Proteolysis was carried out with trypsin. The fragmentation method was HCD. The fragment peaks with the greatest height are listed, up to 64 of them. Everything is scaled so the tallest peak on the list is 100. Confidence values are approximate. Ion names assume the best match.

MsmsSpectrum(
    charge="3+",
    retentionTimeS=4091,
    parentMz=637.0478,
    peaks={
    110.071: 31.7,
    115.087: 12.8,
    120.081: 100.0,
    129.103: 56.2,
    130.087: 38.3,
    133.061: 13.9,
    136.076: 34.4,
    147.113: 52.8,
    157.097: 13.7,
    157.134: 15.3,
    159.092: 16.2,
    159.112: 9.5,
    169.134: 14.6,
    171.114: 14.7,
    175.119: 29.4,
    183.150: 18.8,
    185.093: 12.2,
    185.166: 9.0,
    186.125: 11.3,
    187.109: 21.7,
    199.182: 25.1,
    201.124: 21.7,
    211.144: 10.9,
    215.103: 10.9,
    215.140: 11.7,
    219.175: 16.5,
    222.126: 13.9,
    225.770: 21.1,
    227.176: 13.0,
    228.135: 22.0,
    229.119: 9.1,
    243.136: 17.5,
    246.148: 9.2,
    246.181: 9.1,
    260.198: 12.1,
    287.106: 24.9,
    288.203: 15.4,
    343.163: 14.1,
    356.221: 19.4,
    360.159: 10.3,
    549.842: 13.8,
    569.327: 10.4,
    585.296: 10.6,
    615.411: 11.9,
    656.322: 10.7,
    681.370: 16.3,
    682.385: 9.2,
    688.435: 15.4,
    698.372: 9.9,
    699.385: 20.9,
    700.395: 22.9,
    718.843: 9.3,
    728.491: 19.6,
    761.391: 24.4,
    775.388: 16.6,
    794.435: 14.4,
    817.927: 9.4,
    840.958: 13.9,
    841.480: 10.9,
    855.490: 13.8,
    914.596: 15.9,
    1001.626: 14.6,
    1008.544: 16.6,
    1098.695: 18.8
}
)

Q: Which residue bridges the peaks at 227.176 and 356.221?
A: The distance between the peaks is 129.045, which fits the residue mass of glutamate (E), 129.043.

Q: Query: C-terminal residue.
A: Lysine, symbol K.

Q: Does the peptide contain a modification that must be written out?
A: No, nothing to report.

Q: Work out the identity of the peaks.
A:
147.11  y(1)
260.20  y(2)
615.41  y(5)
728.49  y(6)
914.60  y(8)
1001.63  y(9)
1098.70  y(10)
549.84  y(10)(2+)
227.18  b(2)
356.22  b(3)
569.33  b(5)
698.37  b(6)
129.10  y(1)-H2O
130.09  y(1)-NH3
794.44  b(7)-NH3
199.18  a(2)
343.16  internal ENV

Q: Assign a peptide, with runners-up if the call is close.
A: ILENVEIPSSVLELLIK
ID confidence: 99%

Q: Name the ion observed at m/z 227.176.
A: m/z 227.176: b(2), the first 2 residues (IL), charge 1+.

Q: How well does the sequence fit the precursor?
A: +1.7 ppm, based on a calculated m/z of 637.0467.

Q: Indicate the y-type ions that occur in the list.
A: y1, y2, y5, y6, y8, y9 and y10.